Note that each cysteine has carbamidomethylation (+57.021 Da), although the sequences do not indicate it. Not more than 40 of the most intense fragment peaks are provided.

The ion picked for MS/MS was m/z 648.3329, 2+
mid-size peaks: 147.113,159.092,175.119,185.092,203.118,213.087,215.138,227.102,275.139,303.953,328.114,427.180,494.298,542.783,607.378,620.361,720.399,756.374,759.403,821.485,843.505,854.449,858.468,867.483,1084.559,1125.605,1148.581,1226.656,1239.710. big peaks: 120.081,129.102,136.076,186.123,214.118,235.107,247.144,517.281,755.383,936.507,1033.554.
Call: DFPDDVISFIK
Certainty: very strong
Modified residues: none; Monoisotopic mass: 1294.6445 Da; Bond coverage: 6 of 10; Neutral mass: 1294.651 Da
Assignments:
* 120.081 = immonium F
* 235.107 = a2
* 517.281 = y9(2+)
* 1033.554 = y9
* 129.102 = y1-18
* 936.507 = y8
* 328.114 = PDD internal
* 147.113 = y1
* 494.298 = y4
* 821.485 = y7
* 607.378 = y5
* 427.180 = PDDV internal

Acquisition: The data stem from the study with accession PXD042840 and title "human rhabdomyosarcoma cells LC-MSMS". Sampled organism(s): Homo sapiens. Experimental condition: run type: blank. Cleaved with trypsin. Instrument: Q Exactive HF; fragmentation: HCD.